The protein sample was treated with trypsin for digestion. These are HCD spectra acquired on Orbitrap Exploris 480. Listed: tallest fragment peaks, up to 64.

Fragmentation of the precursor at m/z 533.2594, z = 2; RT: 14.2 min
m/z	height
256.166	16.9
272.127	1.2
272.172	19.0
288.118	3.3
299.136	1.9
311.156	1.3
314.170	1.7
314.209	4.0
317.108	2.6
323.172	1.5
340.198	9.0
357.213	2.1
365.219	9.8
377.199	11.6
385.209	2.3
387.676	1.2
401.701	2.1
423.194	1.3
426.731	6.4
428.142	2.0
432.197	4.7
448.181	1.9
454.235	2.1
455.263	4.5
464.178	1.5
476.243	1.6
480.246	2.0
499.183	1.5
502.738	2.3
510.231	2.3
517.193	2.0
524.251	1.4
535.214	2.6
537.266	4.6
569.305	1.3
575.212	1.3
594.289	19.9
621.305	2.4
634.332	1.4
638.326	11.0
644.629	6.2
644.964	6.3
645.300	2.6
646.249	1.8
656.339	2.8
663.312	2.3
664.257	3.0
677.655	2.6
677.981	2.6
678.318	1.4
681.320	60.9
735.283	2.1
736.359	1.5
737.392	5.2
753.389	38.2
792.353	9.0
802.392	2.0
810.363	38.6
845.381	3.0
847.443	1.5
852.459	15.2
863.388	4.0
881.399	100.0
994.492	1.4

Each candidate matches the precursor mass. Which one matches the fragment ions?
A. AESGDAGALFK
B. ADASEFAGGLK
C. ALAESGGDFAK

C, sequence ALAESGGDFAK. Matches among the b and y ions: 2 for A, 1 for B and 10 for C.

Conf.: probable, 90%
Assigned peaks: 365.219: y3; 480.246: y4; 537.266: y5; 594.289: y6; 681.320: y7; 810.363: y8; 881.399: y9; 994.492: y10; 256.166: b3; 385.209: b4; 663.312: y7-H2O; 792.353: y8-H2O; 863.388: y9-H2O; 432.197: y9-H2O(2+); 454.235: b5-H2O; 357.213: a4; 288.118: int AES; 314.170: int LAE; 317.108: int SGGD